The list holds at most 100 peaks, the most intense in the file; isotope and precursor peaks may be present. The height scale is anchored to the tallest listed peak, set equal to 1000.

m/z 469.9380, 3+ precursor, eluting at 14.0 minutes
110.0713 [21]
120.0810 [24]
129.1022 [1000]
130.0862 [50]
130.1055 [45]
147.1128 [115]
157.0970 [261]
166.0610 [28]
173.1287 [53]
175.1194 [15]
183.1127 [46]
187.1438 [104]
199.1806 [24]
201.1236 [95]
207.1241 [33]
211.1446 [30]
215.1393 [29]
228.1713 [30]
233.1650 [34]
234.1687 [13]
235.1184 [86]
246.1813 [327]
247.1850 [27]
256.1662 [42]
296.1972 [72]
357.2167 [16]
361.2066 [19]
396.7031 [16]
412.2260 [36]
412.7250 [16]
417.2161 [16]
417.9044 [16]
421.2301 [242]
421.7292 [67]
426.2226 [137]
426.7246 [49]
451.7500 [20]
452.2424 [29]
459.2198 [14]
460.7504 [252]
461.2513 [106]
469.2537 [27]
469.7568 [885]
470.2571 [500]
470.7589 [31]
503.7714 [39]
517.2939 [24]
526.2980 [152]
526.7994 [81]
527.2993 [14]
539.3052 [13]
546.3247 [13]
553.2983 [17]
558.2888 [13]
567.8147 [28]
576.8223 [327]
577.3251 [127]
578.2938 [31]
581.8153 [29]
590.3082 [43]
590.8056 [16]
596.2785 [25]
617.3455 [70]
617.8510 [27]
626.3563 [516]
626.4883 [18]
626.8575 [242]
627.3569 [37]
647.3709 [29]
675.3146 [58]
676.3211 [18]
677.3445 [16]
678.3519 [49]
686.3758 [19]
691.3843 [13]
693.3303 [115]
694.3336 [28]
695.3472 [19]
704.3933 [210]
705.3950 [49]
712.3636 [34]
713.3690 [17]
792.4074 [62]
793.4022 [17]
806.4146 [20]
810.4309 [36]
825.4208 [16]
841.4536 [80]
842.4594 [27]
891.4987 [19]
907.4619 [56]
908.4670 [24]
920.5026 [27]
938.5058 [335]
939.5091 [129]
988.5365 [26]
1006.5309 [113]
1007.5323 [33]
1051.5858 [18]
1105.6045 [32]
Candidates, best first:
1. GVVTLPHGTGKDVK (99%)
Modified residues: none; Calculated mass: 1406.7882 Da; Mass error: +2.8 ppm; Intensity explained: 66%; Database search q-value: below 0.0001; Species: Cellulophaga lytica; Precursor neutral mass: 1406.792 Da
Annotation: [(129.10, "a(2)"), (626.36, "y(12)(2+)"), (938.51, "y(9)"), (576.82, "y(11)(2+)"), (246.18, "y(2)"), (157.10, "b(2)"), (460.75, "y(9)-18(2+)"), (626.86, "y(12)(2+) 13C"), (421.23, "y(8)(2+)"), (704.39, "y(7)"), (526.30, "y(10)(2+)"), (939.51, "y(9) 13C"), (577.33, "y(11)(2+) 13C"), (147.11, "y(1)"), (461.25, "y(9)-18(2+) 13C"), (187.14, "internal TL-28"), (201.12, "internal VT"), (235.12, "internal PH"), (526.80, "y(10)(2+) 13C"), (841.45, "y(8)"), (617.35, "y(12)-18(2+)"), (421.73, "y(8)(2+) 13C"), (173.13, "internal VT-28"), (130.09, "y(1)-17"), (705.40, "y(7) 13C"), (183.11, "internal VT-18"), (130.11, "a(2) 13C"), (256.17, "b(3)"), (627.36, "y(12)(2+) 13C2"), (412.23, "y(8)-18(2+)"), (207.12, "internal PH-28"), (211.14, "internal LP"), (228.17, "a(3)"), (215.14, "internal TL"), (647.37, "y(6)"), (581.82, "b(12)(2+)"), (567.81, "y(11)-18(2+)"), (617.85, "y(12)-18(2+) 13C"), (247.19, "y(2) 13C"), (920.50, "y(9)-18"), (842.46, "y(8) 13C"), (517.29, "y(10)-18(2+)"), (110.07, "imm H"), (361.21, "y(3)"), (1051.59, "y(10)"), (417.90, "y(12)(3+)"), (357.22, "b(4)"), (412.73, "y(8)-18(2+) 13C"), (527.30, "y(10)(2+) 13C2"), (546.32, "y(5)")]

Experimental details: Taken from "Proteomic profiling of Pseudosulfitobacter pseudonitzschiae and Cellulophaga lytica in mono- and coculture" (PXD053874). Organisms in this study: Cellulophaga lytica and Pseudosulfitobacter pseudonitzschiae. Sample details: material: cells from agar colonies; medium: RMAR agar (1.2% agar). The proteins were cleaved with trypsin. Fragmentation was carried out by HCD, with Orbitrap Exploris 480 as the instrument.